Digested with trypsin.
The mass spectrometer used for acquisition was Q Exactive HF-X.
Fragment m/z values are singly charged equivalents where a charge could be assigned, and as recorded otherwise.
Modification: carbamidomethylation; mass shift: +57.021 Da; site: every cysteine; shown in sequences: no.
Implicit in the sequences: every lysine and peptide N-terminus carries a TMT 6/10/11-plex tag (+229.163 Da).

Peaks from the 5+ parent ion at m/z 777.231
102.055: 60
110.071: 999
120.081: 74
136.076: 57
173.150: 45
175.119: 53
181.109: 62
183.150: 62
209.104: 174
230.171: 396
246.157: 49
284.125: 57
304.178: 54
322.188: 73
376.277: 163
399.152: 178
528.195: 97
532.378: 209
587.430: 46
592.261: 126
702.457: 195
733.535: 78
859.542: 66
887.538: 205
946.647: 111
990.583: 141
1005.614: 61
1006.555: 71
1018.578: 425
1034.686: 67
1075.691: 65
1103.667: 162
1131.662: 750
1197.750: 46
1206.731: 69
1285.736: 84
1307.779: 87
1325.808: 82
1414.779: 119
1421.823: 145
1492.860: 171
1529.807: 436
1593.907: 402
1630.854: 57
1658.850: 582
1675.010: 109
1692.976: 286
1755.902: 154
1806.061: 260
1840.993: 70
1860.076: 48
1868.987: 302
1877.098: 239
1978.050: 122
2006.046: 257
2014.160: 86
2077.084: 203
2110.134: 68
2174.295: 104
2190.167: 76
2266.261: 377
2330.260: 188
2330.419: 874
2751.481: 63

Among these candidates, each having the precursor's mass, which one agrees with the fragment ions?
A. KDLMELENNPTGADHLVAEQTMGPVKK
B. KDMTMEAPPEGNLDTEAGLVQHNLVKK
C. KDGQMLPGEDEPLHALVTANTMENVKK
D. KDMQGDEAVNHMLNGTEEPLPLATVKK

C, namely KDGQMLPGEDEPLHALVTANTMENVKK.

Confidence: confident, 99%
Assigned peaks:
376.28 → y1
733.54 → y2
946.65 → y4
1075.69 → y5
1206.73 → y6
1307.78 → y7
1421.82 → y8
1492.86 → y9
1593.91 → y10
1692.98 → y11
1806.06 → y12
1877.10 → y13
2014.16 → y14
2751.48 → y21
587.43 → b1
702.46 → b2
887.54 → b4
1018.58 → b5
1131.66 → b6
1285.74 → b8
1414.78 → b9
1529.81 → b10
1658.85 → b11
1755.90 → b12
1868.99 → b13
2006.05 → b14
2077.08 → b15
2190.17 → b16
1860.08 → y13-NH3
859.54 → a4
990.58 → a5
1103.67 → a6
1630.85 → a11
1840.99 → a13
1978.05 → a14
181.11 → HA-CO internal
209.10 → HA internal
284.13 → PGE internal
322.19 → LHA internal
399.15 → PGED internal
528.20 → PGEDE internal
102.06 → E immonium
110.07 → H immonium
230.17 → intact tag